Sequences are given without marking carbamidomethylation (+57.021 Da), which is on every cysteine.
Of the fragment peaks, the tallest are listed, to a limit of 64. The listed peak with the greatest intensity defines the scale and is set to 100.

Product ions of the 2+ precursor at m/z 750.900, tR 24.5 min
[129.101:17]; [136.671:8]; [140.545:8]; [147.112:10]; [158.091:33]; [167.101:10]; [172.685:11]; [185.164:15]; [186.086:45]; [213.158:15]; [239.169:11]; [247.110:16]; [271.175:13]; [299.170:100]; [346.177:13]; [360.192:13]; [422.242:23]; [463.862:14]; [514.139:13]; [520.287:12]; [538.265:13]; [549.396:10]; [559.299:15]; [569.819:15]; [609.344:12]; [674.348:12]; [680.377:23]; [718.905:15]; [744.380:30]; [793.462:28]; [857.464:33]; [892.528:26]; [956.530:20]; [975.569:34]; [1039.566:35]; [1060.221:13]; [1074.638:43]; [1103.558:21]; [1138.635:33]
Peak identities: 147.11 -> y1; 422.24 -> y3; 559.30 -> y4; 744.38 -> y6; 857.46 -> y7; 956.53 -> y8; 1103.56 -> y9; 186.09 -> b2; 299.17 -> b3; 129.10 -> y1-H2O; 609.34 -> y5-CH4SO; 680.38 -> y6-CH4SO; 793.46 -> y7-CH4SO; 892.53 -> y8-CH4SO; 1039.57 -> y9-CH4SO; 1138.64 -> y10-CH4SO; 158.09 -> a2; 271.18 -> a3; 718.91 -> p-CH4SO++; 185.16 -> internal LV-CO; 213.16 -> internal LV; 247.11 -> internal VM[Oxidation]; 346.18 -> internal VM[Oxidation]V; 360.19 -> internal LVM[Oxidation]
Possible peptides:
- NALVM[Oxidation]VIANHM[Oxidation]KK, confident
Modified residues: oxidation on M5 and oxidation on M11; Explained intensity: 73%; Bond coverage: 9 of 12; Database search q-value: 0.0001; Source protein: DUF4290 domain-containing protein (Fjoh_0132, A5FNP9); Organism: Flavobacterium johnsoniae; Stretches of unproven order: N1-A2, A8-N9, M11-K12

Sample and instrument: The sample was taken from Flavobacterium johnsoniae UW101. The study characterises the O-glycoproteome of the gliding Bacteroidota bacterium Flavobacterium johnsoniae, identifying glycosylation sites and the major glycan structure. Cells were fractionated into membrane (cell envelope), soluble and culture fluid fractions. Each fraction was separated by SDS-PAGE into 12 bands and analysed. The sample: strain: UW101; material: soluble fraction; extract: SDS-PAGE gel bands, trypsin digest. Digest: trypsin. Analysis was carried out on Orbitrap Fusion Lumos.